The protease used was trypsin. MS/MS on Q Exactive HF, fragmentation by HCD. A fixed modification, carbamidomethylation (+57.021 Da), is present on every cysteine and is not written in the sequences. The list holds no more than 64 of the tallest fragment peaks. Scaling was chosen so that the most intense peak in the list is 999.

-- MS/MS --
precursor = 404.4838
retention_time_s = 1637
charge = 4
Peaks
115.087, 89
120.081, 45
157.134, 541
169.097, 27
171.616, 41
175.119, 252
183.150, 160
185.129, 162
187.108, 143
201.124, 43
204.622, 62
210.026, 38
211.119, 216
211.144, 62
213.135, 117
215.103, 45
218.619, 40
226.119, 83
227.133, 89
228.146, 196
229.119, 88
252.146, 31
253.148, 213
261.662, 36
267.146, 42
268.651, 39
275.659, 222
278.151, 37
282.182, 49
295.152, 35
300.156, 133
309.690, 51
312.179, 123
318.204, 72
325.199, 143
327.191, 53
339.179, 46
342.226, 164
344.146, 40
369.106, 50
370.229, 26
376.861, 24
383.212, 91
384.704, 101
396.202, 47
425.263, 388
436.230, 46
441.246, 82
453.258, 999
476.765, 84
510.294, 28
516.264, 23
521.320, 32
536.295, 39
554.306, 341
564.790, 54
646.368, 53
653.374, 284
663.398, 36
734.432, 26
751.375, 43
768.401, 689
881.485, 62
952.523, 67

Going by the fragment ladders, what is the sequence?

The neutral mass is 1613.906 Da for the 4+ precursor at m/z 404.4838.

Start at 19.018 (water plus a proton) and follow the y series from the C-terminus:
y1 175.119: +156.101 = R
y2 312.179: +137.060 = H
y3 425.263: +113.084 = L/I
y4 554.306: +129.043 = E
y5 653.374: +99.068 = V
y6 768.401: +115.027 = D
y7 881.485: +113.084 = L/I
y8 952.523: +71.038 = A
From the last y ion to the intact peptide (MH+): 662.39 = a gap that this step does not resolve

Here is the b series, read from the N-terminus and starting from a proton (1.007):
b2 228.146: +227.139 = a gap that fits A + R, or L/I + N, or Q + V (order open)
b3 325.199: +97.053 = P
b4 453.258: +128.059 = Q
b6 663.398: +210.140 = a gap that fits L/I + P (order open)
b7 734.432: +71.034 = A

Combined: [227.139]PQ[210.140]ALDVELHR. These steps give only the mass of each gap. L is written for L/I.

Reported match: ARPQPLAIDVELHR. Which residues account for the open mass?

227.139: AR, 227.138 by calculation
210.140: PL, 210.137 by calculation
Its calculated mass is 1613.900 Da, and the precursor gives 1613.906.

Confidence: secure, 99%
What each peak is: 175.119 [y1] | 312.179 [y2] | 425.263 [y3] | 213.135 [y3^2] | 554.306 [y4] | 653.374 [y5] | 327.191 [y5^2] | 768.401 [y6] | 384.704 [y6^2] | 881.485 [y7] | 441.246 [y7^2] | 952.523 [y8] | 476.765 [y8^2] | 228.146 [b2] | 325.199 [b3] | 453.258 [b4] | 227.133 [b4^2] | 275.659 [b5^2] | 663.398 [b6] | 734.432 [b7] | 295.152 [y2-NH3] | 204.622 [y3-NH3^2] | 536.295 [y4-H2O] | 268.651 [y4-H2O^2] | 751.375 [y6-NH3] | 211.119 [b2-NH3] | 436.230 [b4-NH3] | 218.619 [b4-NH3^2] | 267.146 [b5-NH3^2] | 646.368 [b6-NH3] | 157.134 [LA-CO internal] | 183.150 [PL-CO internal] | 185.129 [LA internal] | 187.108 [DV-CO internal] | 201.124 [ID-CO internal] | 211.144 [PL internal] | 215.103 [DV internal] | 226.119 [PQ internal] | 229.119 [ID internal] | 282.182 [PLA internal] | 300.156 [AID internal] | 344.146 [DVE internal] | 510.294 [PLAID internal]